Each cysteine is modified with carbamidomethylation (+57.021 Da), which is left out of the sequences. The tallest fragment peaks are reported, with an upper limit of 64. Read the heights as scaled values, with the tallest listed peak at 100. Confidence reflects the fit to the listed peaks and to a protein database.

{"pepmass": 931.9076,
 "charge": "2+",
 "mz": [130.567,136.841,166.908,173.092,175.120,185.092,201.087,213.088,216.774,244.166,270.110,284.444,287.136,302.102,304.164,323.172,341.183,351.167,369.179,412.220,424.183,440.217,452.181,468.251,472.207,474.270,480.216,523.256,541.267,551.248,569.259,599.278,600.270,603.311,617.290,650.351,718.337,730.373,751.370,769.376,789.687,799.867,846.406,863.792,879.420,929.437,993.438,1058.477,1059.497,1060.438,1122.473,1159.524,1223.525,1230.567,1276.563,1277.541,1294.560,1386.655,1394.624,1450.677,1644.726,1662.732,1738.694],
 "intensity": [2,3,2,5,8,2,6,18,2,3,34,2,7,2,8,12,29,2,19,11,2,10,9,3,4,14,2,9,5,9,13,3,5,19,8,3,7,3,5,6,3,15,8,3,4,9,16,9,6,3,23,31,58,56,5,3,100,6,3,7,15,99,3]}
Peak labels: 1294.560: y11; 1662.732: y15; 1223.525: y10; 1230.567: y11-CH4SO; 270.110: PDG internal; 1159.524: y10-CH4SO; 1122.473: y9; 603.311: y5; 369.179: PDGV internal; 213.088: PD internal; 993.438: y8; 1644.726: y15-H2O; 474.270: y4; 569.259: b6; 440.217: PDGVA internal; 1058.477: y9-CH4SO; 452.181: b5-H2O; 551.248: b6-H2O; 929.437: y8-CH4SO; 175.120: y1; 304.164: y2; 846.406: y7; 287.136: y2-NH3; 718.337: y6; 1386.655: y13-CH4SO; 1059.497: y9-CH4SO 13C; 201.087: b2; 541.267: a6; 173.092: a2; 1276.563: y11-H2O; 1277.541: y11-NH3; 302.102: DEG internal; 185.092: PD-CO internal
Putative peptide: EAPDGVATEM(+15.99)QDEGLER (confident)
Modified residues: oxidation on M10 | Error: +0.4 ppm | Matched intensity: 80% | Taxon: Enterobacter cloacae

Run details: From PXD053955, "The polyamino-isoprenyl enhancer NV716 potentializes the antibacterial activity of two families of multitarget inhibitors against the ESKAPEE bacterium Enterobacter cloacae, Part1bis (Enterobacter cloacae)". Sample organism: Enterobacter cloacae. For digestion, trypsin was used. Recorded on Q Exactive Plus. Where isotope peaks gave a fragment's charge, it was converted to its singly charged m/z.